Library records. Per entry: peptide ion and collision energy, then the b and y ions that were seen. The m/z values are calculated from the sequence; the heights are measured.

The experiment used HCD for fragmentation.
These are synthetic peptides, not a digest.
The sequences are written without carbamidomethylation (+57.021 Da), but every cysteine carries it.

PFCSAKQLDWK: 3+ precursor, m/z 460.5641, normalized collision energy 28
147.113 48 y1+
245.128 27 b2+
333.192 100 y2+
405.159 11 b3+
409.232 10 y6++
410.195 11 b7++
448.219 12 y3+
524.250 56 b9++
561.303 19 y4+
568.282 41 y9++
641.816 45 y10++
689.362 15 y5+
691.323 11 b6+
975.526 10 y8+

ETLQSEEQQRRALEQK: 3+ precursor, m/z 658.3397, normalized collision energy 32
147.113 13 y1+
231.098 16 b2+
578.831 10 y9++
643.352 11 y10++
707.873 13 y11++
751.390 100 y12++
815.419 78 y13++
849.924 9 b14++
871.961 61 y14++
913.953 14 b15++
922.485 6 y15++

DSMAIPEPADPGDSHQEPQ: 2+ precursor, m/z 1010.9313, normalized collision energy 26
147.076 4 y1+
244.129 24 y2+
334.107 26 b3+
373.172 2 y3+
405.144 100 b4+
518.228 24 b5+
615.281 2 b6+
638.289 2 y5+
639.273 19 y12++
725.321 5 y6+
744.323 2 b7+
752.321 55 y14++
808.863 8 y15++
994.422 49 y9+
1109.449 5 y10+
1277.539 18 y12+
1503.635 26 y14+

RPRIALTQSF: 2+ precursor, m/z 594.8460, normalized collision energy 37
166.086 100 y1+
253.118 74 y2+
254.161 18 b2+
297.695 14 b5++
354.237 17 b6++
381.177 7 y3+
404.761 35 b7++
410.262 8 b3+
468.791 88 b8++
512.307 60 b9++
523.346 3 b4+
707.468 6 b6+
808.515 9 b7+
935.531 9 y8+
936.574 16 b8+
1032.584 57 y9+

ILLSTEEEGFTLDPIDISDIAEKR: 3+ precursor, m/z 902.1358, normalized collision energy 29
175.119 21 y1+
227.175 100 b2+
303.214 15 y2+
340.259 18 b3+
427.292 5 b4+
503.294 13 y4+
616.378 14 y5+
628.846 46 y11++
686.359 15 y12++
731.405 7 y6+
742.901 8 y13++
793.425 17 y14++
818.437 23 y7+
866.959 8 y15++
895.470 36 y16++
915.467 9 b8+
931.521 20 y8+
959.991 15 y17++
1024.513 24 y18++
1046.548 24 y9+
1089.034 16 y19++
1139.558 19 y20++
1183.074 44 y21++
1239.616 48 y22++
1256.684 66 y11+
1371.711 24 y12+
1484.796 10 y13+

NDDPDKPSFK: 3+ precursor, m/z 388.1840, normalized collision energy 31
147.113 34 y1+
230.077 9 b2+
239.637 25 y4++
294.181 24 y2+
303.684 9 y5++
345.104 2 b3+
361.198 11 y6++
381.213 27 y3+
409.724 100 y7++
467.237 7 y8++
478.266 98 y4+
606.361 24 y5+
721.388 35 y6+
818.441 11 y7+